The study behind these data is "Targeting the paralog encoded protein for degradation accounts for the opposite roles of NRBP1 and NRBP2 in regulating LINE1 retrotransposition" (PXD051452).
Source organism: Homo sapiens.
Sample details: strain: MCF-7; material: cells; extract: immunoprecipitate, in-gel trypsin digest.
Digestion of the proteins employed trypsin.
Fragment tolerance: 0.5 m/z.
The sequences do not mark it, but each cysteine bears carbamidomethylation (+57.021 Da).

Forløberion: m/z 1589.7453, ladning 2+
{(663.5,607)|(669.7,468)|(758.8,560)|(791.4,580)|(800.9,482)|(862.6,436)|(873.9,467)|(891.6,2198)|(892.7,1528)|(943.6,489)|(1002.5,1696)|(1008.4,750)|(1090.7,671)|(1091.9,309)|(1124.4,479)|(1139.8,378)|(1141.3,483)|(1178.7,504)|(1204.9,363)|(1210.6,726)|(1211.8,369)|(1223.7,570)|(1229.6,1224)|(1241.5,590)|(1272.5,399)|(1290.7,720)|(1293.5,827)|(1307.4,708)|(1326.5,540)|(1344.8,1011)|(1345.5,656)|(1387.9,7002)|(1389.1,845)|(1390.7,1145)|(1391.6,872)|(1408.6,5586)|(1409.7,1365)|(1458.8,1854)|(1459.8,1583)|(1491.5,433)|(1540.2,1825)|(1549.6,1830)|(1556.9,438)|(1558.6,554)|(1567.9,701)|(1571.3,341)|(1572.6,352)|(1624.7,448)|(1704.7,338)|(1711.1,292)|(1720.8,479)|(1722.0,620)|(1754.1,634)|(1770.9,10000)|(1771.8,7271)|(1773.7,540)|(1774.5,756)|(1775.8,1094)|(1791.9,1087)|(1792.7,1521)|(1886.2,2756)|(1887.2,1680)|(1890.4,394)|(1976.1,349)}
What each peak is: 891.6 y8, 892.7 y8 13C, 943.6 y18++, 1002.5 y9-NH3, 1090.7 y10, 1290.7 y12, 1293.5 b12, 1387.9 y13, 1389.1 y13 13C, 1390.7 b13-H2O, 1408.6 b13, 1409.7 b13 13C, 1458.8 y14, 1459.8 y14 13C, 1720.8 b16, 1722.0 b16 13C, 1754.1 y17-NH3, 1770.9 y17, 1771.8 y17 13C, 1773.7 b17-H2O, 1791.9 b17, 1886.2 y18, 1887.2 y18 13C
Suggested sequence: TPSTM[Oxidation]ENDSSNLDPSQAPSLAQPLVFSNSK
P(correct): 0.90
PTMs: oxidation on M5
Chemical formula: C133H212N36O52S
Bond coverage: 7 of 29
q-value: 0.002
Protein: Ubiquitin-associated protein 2-like (UBAP2L, Q14157)
Taxon: Homo sapiens
Observed mass: 3177.476 Da